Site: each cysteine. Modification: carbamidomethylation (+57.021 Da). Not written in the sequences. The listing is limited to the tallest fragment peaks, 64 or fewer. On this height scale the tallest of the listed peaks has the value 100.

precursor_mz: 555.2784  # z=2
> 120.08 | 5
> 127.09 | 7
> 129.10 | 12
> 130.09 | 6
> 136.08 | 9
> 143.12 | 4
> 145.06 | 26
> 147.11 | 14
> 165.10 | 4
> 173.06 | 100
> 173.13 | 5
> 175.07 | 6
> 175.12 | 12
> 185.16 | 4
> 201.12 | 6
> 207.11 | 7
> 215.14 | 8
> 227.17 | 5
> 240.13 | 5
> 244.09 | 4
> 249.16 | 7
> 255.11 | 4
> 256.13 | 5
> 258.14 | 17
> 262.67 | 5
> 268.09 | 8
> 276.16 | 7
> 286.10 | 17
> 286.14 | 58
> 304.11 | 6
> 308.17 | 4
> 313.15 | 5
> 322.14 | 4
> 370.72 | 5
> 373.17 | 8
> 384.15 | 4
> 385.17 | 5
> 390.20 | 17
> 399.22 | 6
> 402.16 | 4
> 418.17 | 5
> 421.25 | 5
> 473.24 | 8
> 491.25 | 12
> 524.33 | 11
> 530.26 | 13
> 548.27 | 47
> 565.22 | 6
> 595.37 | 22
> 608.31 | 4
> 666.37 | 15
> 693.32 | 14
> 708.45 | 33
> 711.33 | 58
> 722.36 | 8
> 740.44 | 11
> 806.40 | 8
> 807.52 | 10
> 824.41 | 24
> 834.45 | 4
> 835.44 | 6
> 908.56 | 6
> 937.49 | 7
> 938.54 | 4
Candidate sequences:
1) [+43.0058]-EILYGTNEK	0.99
PTMs: carbamylation on the N-terminus | Calculated mass: 1108.5401 Da | Error: +2.0 ppm | Intensity explained: 62% | Bond coverage: 8 of 8 | Source protein: Calcium-binding protein 39 (CAB39, Q9Y376) | Residues: 52-60 | Precursor neutral mass: 1108.542 Da
Matched peaks:
> 120.08 | 5 none
> 127.09 | 7 none
> 129.10 | 12 y1-H2O
> 130.09 | 6 y1-NH3
> 136.08 | 9 Y immonium
> 143.12 | 4 none
> 145.06 | 26 a1
> 147.11 | 14 y1
> 165.10 | 4 none
> 173.06 | 100 b1
> 173.13 | 5 none
> 175.07 | 6 none
> 175.12 | 12 none
> 185.16 | 4 none
> 201.12 | 6 none
> 207.11 | 7 none
> 215.14 | 8 none
> 227.17 | 5 internal-IL
> 240.13 | 5 none
> 244.09 | 4 internal-NE
> 249.16 | 7 none
> 255.11 | 4 none
> 256.13 | 5 none
> 258.14 | 17 a2
> 262.67 | 5 none
> 268.09 | 8 none
> 276.16 | 7 y2
> 286.10 | 17 none
> 286.14 | 58 b2
> 304.11 | 6 none
> 308.17 | 4 none
> 313.15 | 5 none
> 322.14 | 4 internal-YGT
> 370.72 | 5 none
> 373.17 | 8 y3-NH3
> 384.15 | 4 none
> 385.17 | 5 none
> 390.20 | 17 y3
> 399.22 | 6 b3
> 402.16 | 4 internal-GTNE
> 418.17 | 5 none
> 421.25 | 5 none
> 473.24 | 8 y4-H2O
> 491.25 | 12 y4
> 524.33 | 11 none
> 530.26 | 13 y5-H2O
> 548.27 | 47 y5
> 565.22 | 6 none
> 595.37 | 22 none
> 608.31 | 4 none
> 666.37 | 15 none
> 693.32 | 14 y6-H2O
> 708.45 | 33 none
> 711.33 | 58 y6
> 722.36 | 8 none
> 740.44 | 11 none
> 806.40 | 8 y7-H2O
> 807.52 | 10 none
> 824.41 | 24 y7
> 834.45 | 4 none
> 835.44 | 6 none
> 908.56 | 6 none
> 937.49 | 7 y8
> 938.54 | 4 none

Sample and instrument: Sample species: Homo sapiens. Experimental condition: clinical group: histologically normal; time: adult; material: CD4+ T cells; extract: basic reversed-phase peptide fractionation; method: basic reversed-phase fractionation, LTQ Orbitrap Elite; fraction: 22. The digesting enzyme was trypsin. Fragmentation | HCD.